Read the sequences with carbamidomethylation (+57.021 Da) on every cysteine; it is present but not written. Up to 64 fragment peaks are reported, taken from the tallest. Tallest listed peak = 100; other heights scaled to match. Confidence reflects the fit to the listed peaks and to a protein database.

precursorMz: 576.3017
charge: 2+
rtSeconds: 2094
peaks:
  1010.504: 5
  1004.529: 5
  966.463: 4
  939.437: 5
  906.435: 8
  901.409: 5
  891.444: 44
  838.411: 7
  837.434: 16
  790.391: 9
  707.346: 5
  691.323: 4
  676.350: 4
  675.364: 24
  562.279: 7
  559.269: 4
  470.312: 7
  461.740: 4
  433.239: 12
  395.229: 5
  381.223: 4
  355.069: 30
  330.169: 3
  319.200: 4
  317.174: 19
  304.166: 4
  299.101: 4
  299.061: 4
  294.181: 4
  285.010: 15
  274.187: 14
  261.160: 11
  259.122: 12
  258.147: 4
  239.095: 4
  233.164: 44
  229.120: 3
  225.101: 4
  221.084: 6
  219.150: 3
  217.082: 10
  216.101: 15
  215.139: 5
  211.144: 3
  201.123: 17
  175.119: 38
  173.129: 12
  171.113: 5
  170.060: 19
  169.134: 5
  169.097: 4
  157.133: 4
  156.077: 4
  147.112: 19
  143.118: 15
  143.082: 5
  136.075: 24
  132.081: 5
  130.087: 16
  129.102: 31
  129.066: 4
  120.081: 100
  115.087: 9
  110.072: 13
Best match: FLTDLENATK
Probability correct: 99%
Elemental formula: C51H82N12O18 | Calculated mass: 1150.5870 Da | Matched intensity: 43% | From protein: NADH dehydrogenase [ubiquinone] 1 alpha subcomplex subunit 10, mitochondrial (413340, A0A7M7R8F1) | Protein's organism: Apis mellifera | Observed mass: 1150.589 Da | Residues the ladder does not order: A8-T9
Peaks accounted for:
immonium F	120.081
y1-H2O	129.102
y1-NH3	130.087
y1	147.112
a2	233.164
b2	261.160
y3	319.200
y4	433.239
y5	562.279
y6	675.364
y7	790.391
y8	891.444
y9	1004.529

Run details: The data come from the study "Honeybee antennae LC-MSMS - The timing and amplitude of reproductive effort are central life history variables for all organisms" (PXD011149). Organism(s): Apis mellifera. The digestion used trypsin. MS/MS acquired on Q Exactive.